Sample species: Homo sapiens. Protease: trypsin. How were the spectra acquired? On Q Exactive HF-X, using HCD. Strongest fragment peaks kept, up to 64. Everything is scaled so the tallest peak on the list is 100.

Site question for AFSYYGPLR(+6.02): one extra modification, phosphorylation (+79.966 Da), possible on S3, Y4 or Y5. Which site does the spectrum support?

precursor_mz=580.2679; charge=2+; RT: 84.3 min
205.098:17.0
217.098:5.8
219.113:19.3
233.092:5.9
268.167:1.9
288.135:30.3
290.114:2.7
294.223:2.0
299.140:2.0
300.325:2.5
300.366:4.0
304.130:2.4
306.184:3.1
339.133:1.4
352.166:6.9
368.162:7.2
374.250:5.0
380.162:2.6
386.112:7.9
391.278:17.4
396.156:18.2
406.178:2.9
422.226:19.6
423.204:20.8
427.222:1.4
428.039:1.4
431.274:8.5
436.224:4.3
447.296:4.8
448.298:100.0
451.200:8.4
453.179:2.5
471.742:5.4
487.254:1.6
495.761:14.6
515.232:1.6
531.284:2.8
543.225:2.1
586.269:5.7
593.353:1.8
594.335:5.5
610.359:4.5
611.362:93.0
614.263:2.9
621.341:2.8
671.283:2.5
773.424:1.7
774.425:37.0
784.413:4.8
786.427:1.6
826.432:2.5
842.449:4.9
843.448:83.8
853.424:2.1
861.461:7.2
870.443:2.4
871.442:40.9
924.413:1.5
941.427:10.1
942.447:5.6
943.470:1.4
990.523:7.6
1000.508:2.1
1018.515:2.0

Evidence: b3 at 386.112 and y6 at 774.425. Fits S3. Does not fit Y4. b3 at 386.112, y5 at 611.362 and y6 at 774.425 will fit S3 but will not fit Y5. The modification is assigned to S3: AFS(+79.97)YYGPLR(+6.02).

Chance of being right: 99%
Fragment matches:
ion	m/z
y2	294.223
y3	391.278
y4	448.298
y5	611.362
y5^2+	306.184
y6	774.425
y7	941.427
b2	219.113
b3	386.112
y3-NH3	374.250
y4-NH3	431.274
y5-NH3	594.335
y7-H3PO4	843.448
y7-H3PO4^2+	422.226
y8-H3PO4	990.523
y8-H3PO4^2+	495.761
b3-H3PO4	288.135
b4-H3PO4	451.200
b5-H3PO4	614.263
b6-H3PO4	671.283
parent-H3PO4^2+	531.284
int(GPL)	268.167